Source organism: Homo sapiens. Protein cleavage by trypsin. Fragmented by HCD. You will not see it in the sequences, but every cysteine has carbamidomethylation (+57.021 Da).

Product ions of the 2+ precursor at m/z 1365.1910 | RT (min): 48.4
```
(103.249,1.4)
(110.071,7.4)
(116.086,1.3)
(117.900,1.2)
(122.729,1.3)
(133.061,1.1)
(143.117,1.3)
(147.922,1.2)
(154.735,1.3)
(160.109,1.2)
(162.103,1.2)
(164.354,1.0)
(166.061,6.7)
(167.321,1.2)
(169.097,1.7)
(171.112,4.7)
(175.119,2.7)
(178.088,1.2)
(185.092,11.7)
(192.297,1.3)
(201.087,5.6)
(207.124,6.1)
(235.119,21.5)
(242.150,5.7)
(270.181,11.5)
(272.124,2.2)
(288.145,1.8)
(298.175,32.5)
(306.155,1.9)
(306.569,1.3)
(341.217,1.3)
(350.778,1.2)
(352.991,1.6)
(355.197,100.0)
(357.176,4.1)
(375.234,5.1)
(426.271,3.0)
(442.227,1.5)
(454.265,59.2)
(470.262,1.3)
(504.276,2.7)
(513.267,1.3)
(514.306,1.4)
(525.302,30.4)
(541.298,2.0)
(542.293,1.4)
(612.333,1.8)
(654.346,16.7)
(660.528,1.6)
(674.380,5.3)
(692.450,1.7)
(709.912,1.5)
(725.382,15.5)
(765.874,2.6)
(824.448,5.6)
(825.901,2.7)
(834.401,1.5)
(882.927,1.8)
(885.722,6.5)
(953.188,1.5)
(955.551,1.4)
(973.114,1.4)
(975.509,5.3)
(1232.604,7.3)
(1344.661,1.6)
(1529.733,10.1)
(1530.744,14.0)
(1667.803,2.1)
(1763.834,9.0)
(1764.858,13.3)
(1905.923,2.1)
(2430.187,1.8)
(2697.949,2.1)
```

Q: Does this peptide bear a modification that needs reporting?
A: Yes, this peptide carries acetylation on the N-terminus.

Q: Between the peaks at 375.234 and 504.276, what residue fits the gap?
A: With a residue mass of 129.043, glutamate (E) matches the gap of 129.042.

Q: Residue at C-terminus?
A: R, arginine.

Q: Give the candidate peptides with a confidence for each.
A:
1. [Acetyl]-AALGVAEAVAAPHPAEGAETAEAVELSR	almost certain

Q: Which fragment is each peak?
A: 355.20 (b4), 454.27 (b5), 298.18 (b3), 525.30 (b6), 235.12 (PH internal), 654.35 (b7), 725.38 (b8), 1530.74 (y15 isotope), 185.09 (b2), 270.18 (a3), 1529.73 (y15), 110.07 (imm H), 1232.60 (y12), 207.12 (PH-CO internal), 242.15 (ALG internal), 201.09 (AE internal), 824.45 (b9), 674.38 (y6), 975.51 (y9), 375.23 (y3), 171.11 (LG internal), 357.18 (GVAE internal), 426.27 (a5), 175.12 (y1), 504.28 (y4), 272.12 (AEA internal), 1905.92 (y19), 306.16 (APH internal), 169.10 (AP internal), 341.22 (ALGV internal), 143.12 (LG-CO internal)